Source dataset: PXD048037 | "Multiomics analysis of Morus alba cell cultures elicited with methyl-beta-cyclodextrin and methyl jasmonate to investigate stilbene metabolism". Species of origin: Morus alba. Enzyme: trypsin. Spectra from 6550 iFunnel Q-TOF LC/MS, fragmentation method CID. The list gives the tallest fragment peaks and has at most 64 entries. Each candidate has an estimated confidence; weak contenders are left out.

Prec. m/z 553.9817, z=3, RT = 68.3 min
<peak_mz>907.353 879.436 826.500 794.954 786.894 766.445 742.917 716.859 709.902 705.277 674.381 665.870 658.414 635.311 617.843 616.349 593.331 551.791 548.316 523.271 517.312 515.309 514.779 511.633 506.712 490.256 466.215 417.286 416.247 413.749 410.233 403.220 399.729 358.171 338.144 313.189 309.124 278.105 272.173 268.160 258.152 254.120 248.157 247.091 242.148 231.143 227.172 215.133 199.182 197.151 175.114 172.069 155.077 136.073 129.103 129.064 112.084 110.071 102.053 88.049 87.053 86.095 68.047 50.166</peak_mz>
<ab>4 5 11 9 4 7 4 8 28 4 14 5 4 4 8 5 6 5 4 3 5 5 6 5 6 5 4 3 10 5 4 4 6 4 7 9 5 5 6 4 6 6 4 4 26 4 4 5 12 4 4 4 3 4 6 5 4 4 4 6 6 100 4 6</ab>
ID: AGLALAEHAPSILPATK, 90%
PTMs: none | Monoisotopic mass: 1658.9356 Da | Intensity explained: 54% | Bond coverage: 8 of 16 | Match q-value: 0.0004 | From protein: uracil phosphoribosyltransferase (L484_016969, W9QG49) | Neutral mass: 1658.923 Da | Residues whose order the peaks leave open: A6-A9, P10-L13, P14-A15, T16-K17
Fragment assignments: 86.095 imm L/I; 110.071 imm H; 129.064 b2; 129.103 y1-H2O; 242.148 b3; 248.157 y2; 313.189 b4; 338.144 AEH internal; 413.749 y8(2+); 416.247 y4; 548.316 parent-NH3(3+); 617.843 y12(2+); 665.870 y13-NH3(2+); 674.381 y13(2+); 709.902 y14(2+); 766.445 y15(2+); 794.954 y16(2+); 826.500 y8